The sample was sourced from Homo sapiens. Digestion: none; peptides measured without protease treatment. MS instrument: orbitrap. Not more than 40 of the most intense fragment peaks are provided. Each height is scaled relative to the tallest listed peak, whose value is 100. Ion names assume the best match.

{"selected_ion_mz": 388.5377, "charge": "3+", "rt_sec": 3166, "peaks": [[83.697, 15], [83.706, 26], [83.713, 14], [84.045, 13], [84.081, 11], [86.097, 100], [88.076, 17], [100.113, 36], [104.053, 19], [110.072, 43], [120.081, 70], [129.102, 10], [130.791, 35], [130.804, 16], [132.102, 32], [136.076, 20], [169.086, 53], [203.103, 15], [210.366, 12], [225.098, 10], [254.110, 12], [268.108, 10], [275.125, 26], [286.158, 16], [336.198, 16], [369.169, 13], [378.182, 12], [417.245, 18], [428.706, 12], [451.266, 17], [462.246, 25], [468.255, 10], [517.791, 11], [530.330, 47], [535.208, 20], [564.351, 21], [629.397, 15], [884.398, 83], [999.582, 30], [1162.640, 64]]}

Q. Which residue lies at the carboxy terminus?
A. Leucine or isoleucine, i.e. L/I.

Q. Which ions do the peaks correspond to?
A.
132.10	y1 +L
417.25	y3 +RE
530.33	y4 +L
629.40	y5 +V
275.13	b2 +HH
535.21	b4 +ME
268.11	b4(2+)
84.05	immonium E-H2O
86.10	immonium L/I
104.05	immonium M
110.07	immonium H

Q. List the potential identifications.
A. HHMEVLREL (firm, 99%)

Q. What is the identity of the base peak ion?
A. m/z 86.097, ion immonium L/I, the immonium ion of leucine or isoleucine.